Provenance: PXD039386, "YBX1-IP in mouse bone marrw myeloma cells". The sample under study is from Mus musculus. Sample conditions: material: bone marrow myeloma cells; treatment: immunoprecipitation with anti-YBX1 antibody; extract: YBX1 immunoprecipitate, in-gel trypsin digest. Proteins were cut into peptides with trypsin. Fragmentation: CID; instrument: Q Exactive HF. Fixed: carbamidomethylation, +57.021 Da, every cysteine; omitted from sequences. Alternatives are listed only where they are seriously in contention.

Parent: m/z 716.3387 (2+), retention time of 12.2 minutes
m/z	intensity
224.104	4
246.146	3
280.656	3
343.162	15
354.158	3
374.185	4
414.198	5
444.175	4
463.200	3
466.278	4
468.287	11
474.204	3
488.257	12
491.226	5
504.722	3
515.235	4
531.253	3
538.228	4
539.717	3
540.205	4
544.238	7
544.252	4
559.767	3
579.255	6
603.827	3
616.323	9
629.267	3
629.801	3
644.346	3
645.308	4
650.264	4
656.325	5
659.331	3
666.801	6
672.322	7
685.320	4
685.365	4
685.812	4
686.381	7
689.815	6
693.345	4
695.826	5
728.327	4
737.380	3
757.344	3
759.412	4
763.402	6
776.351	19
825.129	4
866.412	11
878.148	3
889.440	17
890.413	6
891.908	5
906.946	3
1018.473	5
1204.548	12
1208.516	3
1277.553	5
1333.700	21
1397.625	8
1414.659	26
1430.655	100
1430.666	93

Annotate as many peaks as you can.
b3+ 343.162, b4+ 414.198, y4+ 488.257, y5+ 616.323, b6+ 656.325, y11++ 666.801, y6+ 776.351, y7+ 889.440, y8+ 1018.473, y10+ 1204.548

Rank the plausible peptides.
VQDAELCQAQNR (confident)

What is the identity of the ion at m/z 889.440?
The m/z 889.440 peak is y7+, meaning the last 7 residues (LCQAQNR), charge 1+.